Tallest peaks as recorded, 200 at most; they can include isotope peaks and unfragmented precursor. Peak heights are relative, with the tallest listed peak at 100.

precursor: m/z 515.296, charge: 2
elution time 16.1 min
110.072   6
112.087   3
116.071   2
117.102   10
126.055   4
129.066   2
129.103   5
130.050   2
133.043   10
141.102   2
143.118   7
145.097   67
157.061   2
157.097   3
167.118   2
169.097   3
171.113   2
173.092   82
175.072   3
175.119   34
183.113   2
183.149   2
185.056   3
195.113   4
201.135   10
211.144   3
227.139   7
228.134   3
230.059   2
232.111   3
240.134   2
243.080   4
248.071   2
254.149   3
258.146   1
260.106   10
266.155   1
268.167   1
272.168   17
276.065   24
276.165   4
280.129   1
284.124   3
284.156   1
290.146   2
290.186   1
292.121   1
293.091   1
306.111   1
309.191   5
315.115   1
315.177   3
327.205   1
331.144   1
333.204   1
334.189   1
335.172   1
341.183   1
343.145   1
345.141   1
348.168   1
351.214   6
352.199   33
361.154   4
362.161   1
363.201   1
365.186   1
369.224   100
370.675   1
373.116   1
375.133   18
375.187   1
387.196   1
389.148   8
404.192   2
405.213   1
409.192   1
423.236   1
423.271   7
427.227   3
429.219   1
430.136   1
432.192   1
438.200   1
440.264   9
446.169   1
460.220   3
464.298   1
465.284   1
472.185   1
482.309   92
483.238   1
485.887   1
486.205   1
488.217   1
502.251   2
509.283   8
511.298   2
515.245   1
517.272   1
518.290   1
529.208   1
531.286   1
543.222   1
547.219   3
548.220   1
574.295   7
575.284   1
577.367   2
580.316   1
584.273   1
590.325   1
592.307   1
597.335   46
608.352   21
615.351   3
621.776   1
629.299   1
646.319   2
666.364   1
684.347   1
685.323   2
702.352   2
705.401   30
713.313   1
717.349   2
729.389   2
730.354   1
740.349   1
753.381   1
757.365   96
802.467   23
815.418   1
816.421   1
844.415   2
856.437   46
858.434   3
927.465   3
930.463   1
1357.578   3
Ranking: {"LNPPPAPPAR": "good, 90%"}
Modified residues: none | Chemical formula: C47H76N14O12 | Theoretical neutral mass: 1028.5767 Da | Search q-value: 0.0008 | Taxon: Mus musculus
Fragment ions:
  112.09 immonium R-NH3
  175.12 y1
  228.13 b2
  405.21 b4-NH3
  423.24 y4-NH3
  440.26 y4
  511.30 y5
  590.33 b6
  608.35 y6
  705.40 y7
  802.47 y8
Looks chimeric with: TAVC(cam)DIPPR, 2+, precursor 514.76. Ions: b2 173.09, y3 369.22, b4 432.19, y4 482.31, b5 547.22, y5 597.34, y6 757.37, y7 856.44

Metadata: The specimen is from Mus musculus. Cleavage enzyme: trypsin. The instrument in this experiment was Q Exactive HF.